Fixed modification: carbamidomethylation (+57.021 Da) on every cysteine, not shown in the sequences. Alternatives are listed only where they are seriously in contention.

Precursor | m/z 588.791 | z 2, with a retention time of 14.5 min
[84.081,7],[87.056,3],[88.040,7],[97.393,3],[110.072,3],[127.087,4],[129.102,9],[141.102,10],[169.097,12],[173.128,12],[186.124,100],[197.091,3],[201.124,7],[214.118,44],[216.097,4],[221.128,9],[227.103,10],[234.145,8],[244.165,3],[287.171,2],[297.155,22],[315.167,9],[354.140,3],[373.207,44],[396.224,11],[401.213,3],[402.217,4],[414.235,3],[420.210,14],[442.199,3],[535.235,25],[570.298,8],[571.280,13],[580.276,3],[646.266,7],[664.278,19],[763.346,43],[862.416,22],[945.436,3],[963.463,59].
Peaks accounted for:
ion	m/z
y2 +SK	234.145
y4 +GE	420.210
y5 +N(deam)	535.235
y6 +E	664.278
y7 +V	763.346
y8 +V	862.416
y9 +T	963.463
b2 +NV	214.118
b3 +T	315.167
b4 +V	414.235
y1-H2O	129.102
y6-H2O	646.266
b2-NH3	197.091
b3-H2O	297.155
b4-H2O	396.224
a1	87.056
a2	186.124
a3	287.171
precursor-NH3^2+	580.276
int(VT-CO)	173.128
int(VT)	201.124
imm. K-NH3	84.081
Proposed sequence: NVTVVEN(deam)GESK - near certain, 99%
Modified residues: deamidation on N7
Calculated mass: 1175.5670 Da
Share of listed intensity explained: 75%
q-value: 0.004
Protein match: Uncharacterized protein (NEZAVI_LOCUS5297, A0A9P0H4W3)
Protein positions: 892-902
Observed mass: 1175.567 Da

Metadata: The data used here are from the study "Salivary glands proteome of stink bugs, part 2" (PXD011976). Species: Nezara viridula. Sample conditions: material: salivary glands; sex and stage: mature female; extract: soluble protein extract, trypsin digest. The digestion used trypsin. Which instrument? Q Exactive Plus.